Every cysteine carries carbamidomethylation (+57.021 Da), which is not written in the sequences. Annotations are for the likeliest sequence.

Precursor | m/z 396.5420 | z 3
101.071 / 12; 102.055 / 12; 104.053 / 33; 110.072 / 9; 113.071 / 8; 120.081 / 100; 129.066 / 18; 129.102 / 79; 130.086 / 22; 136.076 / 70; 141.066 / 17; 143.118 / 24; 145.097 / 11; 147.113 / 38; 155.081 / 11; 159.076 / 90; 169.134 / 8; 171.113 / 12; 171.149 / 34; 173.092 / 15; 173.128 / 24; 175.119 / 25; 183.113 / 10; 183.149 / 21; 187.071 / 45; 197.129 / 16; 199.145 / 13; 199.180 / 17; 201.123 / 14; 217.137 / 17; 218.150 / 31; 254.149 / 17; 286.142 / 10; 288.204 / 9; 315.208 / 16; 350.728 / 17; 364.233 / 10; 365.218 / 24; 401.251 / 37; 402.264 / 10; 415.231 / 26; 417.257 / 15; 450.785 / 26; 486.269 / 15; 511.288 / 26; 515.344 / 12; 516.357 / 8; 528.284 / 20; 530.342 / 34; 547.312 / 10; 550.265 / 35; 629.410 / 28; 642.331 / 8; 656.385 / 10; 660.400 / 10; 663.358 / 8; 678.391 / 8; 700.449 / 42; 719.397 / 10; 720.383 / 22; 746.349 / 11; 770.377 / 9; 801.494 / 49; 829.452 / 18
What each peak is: 120.08 [imm F]; 129.10 [y1-H2O]; 136.08 [imm Y]; 147.11 [y1]; 104.05 [imm M]; 218.15 [y2]; 511.29 [b5-H2O]; 365.22 [y3]; 130.09 [y1-NH3]; 528.28 [y4]; 173.09 [a2]; 201.12 [y2-NH3]; 102.06 [a1]; 746.35 [y6]; 183.11 [y3(2+)]; 642.33 [b6-H2O]
Leading candidate: EALKSMYFAK (99%)
Elemental formula: C55H86N12O15S
Precursor mass error: -1.2 ppm
Share of listed intensity explained: 35%
Backbone bonds with an ion: 5 of 9
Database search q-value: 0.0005
Protein: Large ribosomal subunit protein uL22 (rplV, A0A3E4L2D6)
Species: Bacteroides intestinalis
Another precursor seems to contribute: DAVVTAVINKR/3 at m/z 395.90, with 175.12 [y1]; 187.07 [b2]; 286.14 [b3]; 417.26 [y3]; 530.34 [y4]; 629.41 [y5]; 700.45 [y6]; 801.49 [y7]

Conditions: The study asks how gut Bacteroides and Parabacteroides hosts adapt to persistent phage infection (crAss-like and other phages), allowing phage and host to coexist. Four phage-host pairs were serially co-cultured with phage, or without phage as controls, for 5 days in FAB medium, with 4 biological replicates each. Cell pellets and culture supernatants were collected at mid-log phase on day 5 for proteomics. Cleavage enzyme: trypsin. The instrument in this experiment was Orbitrap Exploris 480; ions were fragmented by HCD.